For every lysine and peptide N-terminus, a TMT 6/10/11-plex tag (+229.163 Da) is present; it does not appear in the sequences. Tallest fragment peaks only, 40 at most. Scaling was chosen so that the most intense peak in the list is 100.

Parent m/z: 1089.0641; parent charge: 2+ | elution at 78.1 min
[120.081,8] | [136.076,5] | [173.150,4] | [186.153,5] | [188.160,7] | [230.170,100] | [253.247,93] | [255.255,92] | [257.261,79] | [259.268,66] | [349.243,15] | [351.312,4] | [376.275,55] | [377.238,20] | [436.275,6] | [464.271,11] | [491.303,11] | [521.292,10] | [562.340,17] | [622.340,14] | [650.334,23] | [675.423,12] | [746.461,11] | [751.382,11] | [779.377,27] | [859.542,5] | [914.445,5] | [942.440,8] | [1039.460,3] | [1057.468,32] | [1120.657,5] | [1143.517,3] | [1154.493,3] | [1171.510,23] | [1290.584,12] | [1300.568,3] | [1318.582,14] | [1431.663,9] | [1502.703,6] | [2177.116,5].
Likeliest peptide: FSGEEYDNFLALADK
Estimated confidence: secure, 99%
Modifications: only the fixed ones; Theoretical neutral mass: 2176.1094 Da; Precursor mass error: +2.0 ppm; Explained intensity: 58%; Backbone bonds with an ion: 14 of 14; Precursor neutral mass: 2176.114 Da; Order not fixed by the main ion series: none
Marked peaks: 230.17 [cleaved tag], 376.28 [y1], 1057.47 [b7], 779.38 [b5], 1171.51 [b8], 650.33 [b4], 377.24 [b1], 562.34 [y3], 349.24 [a1], 1318.58 [b9], 622.34 [a4], 675.42 [y4], 1290.58 [a9], 491.30 [y2], 464.27 [b2], 751.38 [a5], 746.46 [y5], 521.29 [b3], 1431.66 [b10], 942.44 [b6], 120.08 [F immonium], 436.28 [a2], 1502.70 [b11], 1120.66 [y8], 859.54 [y6], 136.08 [Y immonium], 914.45 [a6], 2177.12 [precursor], 1154.49 [b8-17], 1143.52 [a8], 1300.57 [b9-18], 1039.46 [b7-18]

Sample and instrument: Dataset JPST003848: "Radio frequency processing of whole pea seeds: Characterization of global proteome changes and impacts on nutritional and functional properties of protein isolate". Taxon: Lathyrus oleraceus subsp. oleraceus. Yellow pea seeds were treated with radio frequency processing and the protein isolate was analysed by TMT-labelled global proteomics. Runs are fractions of two TMT plexes; the mixed conditions are labelled within each run. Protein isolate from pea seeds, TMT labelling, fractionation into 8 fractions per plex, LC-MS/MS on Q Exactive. Sample details: material: seed protein isolate. Digested with trypsin. Recorded on Q Exactive.